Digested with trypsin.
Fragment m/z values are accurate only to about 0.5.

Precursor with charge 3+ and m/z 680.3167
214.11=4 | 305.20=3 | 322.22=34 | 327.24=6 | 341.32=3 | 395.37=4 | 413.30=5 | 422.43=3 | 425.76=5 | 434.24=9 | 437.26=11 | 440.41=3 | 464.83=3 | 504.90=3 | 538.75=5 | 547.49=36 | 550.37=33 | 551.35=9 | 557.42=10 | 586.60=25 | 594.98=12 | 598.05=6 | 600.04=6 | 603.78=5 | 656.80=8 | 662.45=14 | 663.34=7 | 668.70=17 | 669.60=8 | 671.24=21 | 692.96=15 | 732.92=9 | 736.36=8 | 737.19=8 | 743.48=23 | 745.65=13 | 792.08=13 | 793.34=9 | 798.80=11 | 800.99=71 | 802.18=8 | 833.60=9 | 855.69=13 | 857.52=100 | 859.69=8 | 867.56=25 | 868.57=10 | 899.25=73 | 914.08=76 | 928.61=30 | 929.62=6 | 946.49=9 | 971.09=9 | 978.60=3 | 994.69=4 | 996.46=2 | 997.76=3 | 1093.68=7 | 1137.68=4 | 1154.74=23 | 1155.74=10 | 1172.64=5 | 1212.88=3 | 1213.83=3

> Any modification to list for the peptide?
No.

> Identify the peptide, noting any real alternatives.
  EISNMKNEPEWMLDFR | near certain

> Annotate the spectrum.
305.20 (y2-NH3), 322.22 (y2), 341.32 (y5++), 434.24 (y6++), 437.26 (y3), 464.83 (b8-H2O++), 547.49 (y8++), 550.37 (y4), 551.35 (y4 13C), 557.42 (b5-H2O), 668.70 (y10++), 671.24 (b11-H2O++ or b11-NH3++), 732.92 (y11++), 736.36 (b12-H2O++), 745.65 (b12++), 798.80 (y12++), 855.69 (y13++), 859.69 (b14++), 867.56 (y6), 868.57 (y6 13C), 899.25 (y14++), 946.49 (b8), 978.60 (y7-H2O), 996.46 (y7), 1093.68 (y8), 1172.64 (b10)

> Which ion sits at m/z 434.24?
m/z 434.24 is identified as y6++, representing the last 6 residues (WMLDFR), charge 2+.

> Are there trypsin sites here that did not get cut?
1: after K6.

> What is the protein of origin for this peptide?
Iron-sulfur cluster assembly SufBD family protein SAV0846 (SAV0846, Q99VF9), residues 36 to 51.